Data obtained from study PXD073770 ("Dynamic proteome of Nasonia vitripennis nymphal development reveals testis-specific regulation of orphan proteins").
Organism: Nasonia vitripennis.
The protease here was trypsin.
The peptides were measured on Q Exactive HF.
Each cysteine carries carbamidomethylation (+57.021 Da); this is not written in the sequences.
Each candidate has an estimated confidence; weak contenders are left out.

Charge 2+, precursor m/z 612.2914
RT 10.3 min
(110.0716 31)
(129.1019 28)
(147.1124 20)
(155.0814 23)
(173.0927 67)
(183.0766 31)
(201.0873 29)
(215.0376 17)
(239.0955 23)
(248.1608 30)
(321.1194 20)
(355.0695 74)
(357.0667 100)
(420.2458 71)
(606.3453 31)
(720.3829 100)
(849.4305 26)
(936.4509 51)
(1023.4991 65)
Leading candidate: EASSENSVATTK
P(correct): 99%
Other possibilities: none in contention
Monoisotopic mass: 1222.5677 Da
Mass error: +0.4 ppm
Explained intensity: 66%
Backbone bonds with an ion: 8 of 11
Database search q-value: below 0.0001
Fragment assignments:
* 720.3829 = y7
* 420.2458 = y4
* 173.0927 = a2
* 1023.4991 = y10
* 936.4509 = y9
* 183.0766 = b2-H2O
* 606.3453 = y6
* 248.1608 = y2
* 201.0873 = b2
* 129.1019 = y1-H2O
* 849.4305 = y8
* 147.1124 = y1